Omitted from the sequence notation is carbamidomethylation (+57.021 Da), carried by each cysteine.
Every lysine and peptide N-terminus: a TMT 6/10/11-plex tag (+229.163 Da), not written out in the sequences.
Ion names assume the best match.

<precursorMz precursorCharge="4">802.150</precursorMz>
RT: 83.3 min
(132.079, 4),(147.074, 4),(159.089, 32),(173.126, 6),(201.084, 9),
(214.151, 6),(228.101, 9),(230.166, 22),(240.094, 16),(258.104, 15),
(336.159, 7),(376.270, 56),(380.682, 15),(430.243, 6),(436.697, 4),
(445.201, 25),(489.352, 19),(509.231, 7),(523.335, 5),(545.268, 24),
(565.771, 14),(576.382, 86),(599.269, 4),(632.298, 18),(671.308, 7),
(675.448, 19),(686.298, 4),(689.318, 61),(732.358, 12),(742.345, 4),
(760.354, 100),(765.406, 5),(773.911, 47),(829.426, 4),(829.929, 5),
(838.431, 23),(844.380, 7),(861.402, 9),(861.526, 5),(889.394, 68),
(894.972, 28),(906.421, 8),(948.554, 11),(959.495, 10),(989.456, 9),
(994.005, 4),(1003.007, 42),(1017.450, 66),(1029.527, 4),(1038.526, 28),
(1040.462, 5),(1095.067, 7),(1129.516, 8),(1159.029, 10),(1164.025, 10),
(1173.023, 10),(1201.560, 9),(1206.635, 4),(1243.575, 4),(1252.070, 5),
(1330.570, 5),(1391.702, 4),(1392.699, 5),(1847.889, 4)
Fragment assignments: {"y1 +K": 376.270, "y2 +I": 489.352, "y3 +S": 576.382, "y4 +V": 675.448, "y5 +W": 861.526, "y6 +S": 948.554, "y8 +EE": 1206.635, "y11 2+ +PSR": 773.911, "y12 2+ +E": 838.431, "y13 2+ +I": 894.972, "y14 2+ +E": 959.495, "y15 2+ +S": 1003.007, "y16 2+ +A": 1038.526, "y17 2+ +L": 1095.067, "b2 +AE": 430.243, "b3 +D": 545.268, "b4 +S": 632.298, "b5 +G": 689.318, "b6 +A": 760.354, "b7 +E": 889.394, "b8 +Q": 1017.450, "b10 +LA": 1201.560, "b19 2+": 1129.516, "b20 2+ +S": 1173.023, "y12-H2O 2+": 829.426, "y15-H2O 2+": 994.005, "y16-H2O 2+": 1029.527, "b5-H2O": 671.308, "b6-H2O": 742.345, "b20-H2O 2+": 1164.025, "a6": 732.358, "a7": 861.402, "a8": 989.456, "int. AE": 201.084, "int. EQ-H2O": 240.094, "int. EQ": 258.104, "int. PSREE": 599.269, "int. PSREES": 686.298, "imm. W": 159.089, "tag ion": 230.166, "y12-H2O 2+ M+1": 829.929}
ID: AEDSGAEQLASEIEPSREESWVSIK
ID confidence: very strong
Modified residues: only the fixed ones | Molecular formula: C132[13C]8H223N33[15N]2O50 | Explained intensity: 85% | Bond coverage: 20 of 24 | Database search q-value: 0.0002 | Protein's organism: Mus musculus | Precursor neutral mass: 3204.571 Da | Stretches of unproven order: A1-E2, P15-R17

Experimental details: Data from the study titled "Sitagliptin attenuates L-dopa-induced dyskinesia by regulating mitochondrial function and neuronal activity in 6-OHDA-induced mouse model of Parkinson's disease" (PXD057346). The origin of the sample is Mus musculus. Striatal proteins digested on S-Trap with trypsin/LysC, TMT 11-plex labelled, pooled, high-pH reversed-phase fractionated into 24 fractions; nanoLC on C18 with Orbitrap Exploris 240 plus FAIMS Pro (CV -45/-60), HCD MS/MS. Recorded for this sample: run type: fraction series; material: striatum; mixed conditions: vehicle + L-dopa and sitagliptin + L-dopa; fraction: fraction 03. The proteins had been digested by trypsin. Mass spectrometer Orbitrap Exploris 240, fragmentation HCD.